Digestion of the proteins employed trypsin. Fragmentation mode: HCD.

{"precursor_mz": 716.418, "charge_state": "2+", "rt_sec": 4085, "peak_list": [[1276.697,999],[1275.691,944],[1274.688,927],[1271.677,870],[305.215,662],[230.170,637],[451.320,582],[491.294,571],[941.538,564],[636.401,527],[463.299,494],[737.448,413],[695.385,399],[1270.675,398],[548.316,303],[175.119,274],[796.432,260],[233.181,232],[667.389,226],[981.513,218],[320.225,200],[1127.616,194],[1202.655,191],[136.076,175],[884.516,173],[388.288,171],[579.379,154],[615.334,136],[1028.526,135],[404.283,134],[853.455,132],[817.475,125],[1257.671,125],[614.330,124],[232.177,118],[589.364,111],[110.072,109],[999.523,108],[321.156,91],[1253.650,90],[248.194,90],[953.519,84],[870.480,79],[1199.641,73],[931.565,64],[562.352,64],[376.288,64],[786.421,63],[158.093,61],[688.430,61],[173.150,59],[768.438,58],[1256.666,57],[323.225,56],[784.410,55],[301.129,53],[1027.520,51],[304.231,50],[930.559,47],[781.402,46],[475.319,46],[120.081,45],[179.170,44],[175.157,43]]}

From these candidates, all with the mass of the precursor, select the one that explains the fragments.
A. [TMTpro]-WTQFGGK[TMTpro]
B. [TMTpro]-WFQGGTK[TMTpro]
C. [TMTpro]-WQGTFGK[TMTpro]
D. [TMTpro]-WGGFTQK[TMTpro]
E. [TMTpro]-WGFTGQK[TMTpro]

E - [TMTpro]-WGFTGQK[TMTpro]. Matched b and y ions: 4 for A, 4 for B, 4 for C, 8 for D and 12 for E.

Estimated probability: 0.99
Peak assignments: 451.320 y1 +K[TMTpro], 579.379 y2 +Q, 636.401 y3 +G, 737.448 y4 +T, 884.516 y5 +F, 941.538 y6 +G, 491.294 b1 +[TMTpro]-W, 548.316 b2 +G, 695.385 b3 +F, 796.432 b4 +T, 853.455 b5 +G, 981.513 b6 +Q, 562.352 y2-NH3, 463.299 a1, 667.389 a3, 768.438 a4, 953.519 a6, 120.081 immonium F, 305.215 whole tag
Apparently also in the isolation window: [TMTpro]-VANVELYYR, charge 2, m/z 715.90; its peaks: 175.119 y1, 475.319 b2, 589.364 b3, 614.330 y4, 688.430 b4, 817.475 b5, 930.559 b6, 1027.520 y8